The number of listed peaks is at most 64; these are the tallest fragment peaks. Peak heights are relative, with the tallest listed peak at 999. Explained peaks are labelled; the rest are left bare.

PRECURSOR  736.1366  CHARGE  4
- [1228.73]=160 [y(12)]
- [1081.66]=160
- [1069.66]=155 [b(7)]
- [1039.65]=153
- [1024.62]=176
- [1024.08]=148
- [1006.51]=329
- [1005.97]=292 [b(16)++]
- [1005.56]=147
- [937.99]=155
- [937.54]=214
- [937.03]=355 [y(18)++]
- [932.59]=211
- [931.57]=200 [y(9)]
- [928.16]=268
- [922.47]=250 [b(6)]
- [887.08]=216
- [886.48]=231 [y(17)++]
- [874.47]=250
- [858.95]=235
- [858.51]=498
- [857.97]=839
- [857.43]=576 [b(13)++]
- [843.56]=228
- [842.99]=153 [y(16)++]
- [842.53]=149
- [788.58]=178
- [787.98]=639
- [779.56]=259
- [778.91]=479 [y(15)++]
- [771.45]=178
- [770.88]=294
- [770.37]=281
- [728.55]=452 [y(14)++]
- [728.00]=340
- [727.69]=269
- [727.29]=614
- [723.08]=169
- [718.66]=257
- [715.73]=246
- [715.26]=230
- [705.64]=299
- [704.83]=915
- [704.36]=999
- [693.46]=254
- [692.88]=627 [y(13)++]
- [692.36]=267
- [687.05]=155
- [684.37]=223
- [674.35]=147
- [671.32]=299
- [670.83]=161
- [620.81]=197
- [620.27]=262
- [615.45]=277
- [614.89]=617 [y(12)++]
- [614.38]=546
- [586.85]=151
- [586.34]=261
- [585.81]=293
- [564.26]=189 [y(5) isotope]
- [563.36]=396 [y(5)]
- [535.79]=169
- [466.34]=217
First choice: (tmtpro)-TLGEC(cam)GFTSQTARPQ(deam)APATVGLAFR
Certainty: about even
Competing matches: (tmtpro)-TLGEC(cam)GFTSQTARPQAPATVGLAFR isolated at M+1 [about even]
Protein match: Elongin-B (ELOB, Q15370); Position in protein: 56-80; Taxon: Homo sapiens

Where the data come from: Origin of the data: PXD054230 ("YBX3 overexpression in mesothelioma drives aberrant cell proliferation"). Organism(s): Homo sapiens. The study examines changes in RNA-binding proteins in malignant pleural mesothelioma using orthogonal organic phase separation (OOPS). Interfaces (RNA-bound proteins) and inputs (total proteome) of three patient-derived mesothelioma cell lines and healthy primary control cells grown under standard conditions were TMT-multiplexed and analysed, with each deposited result covering all cell lines. Sample conditions: material: cultured cells; mixed conditions: mesothelioma patient-derived cell lines 7T, 8T, 13T and healthy primary control cells. Cleavage enzyme: trypsin. Instrument: Orbitrap Fusion Lumos (fragmentation by CID). Fragment tolerance: 0.5 m/z.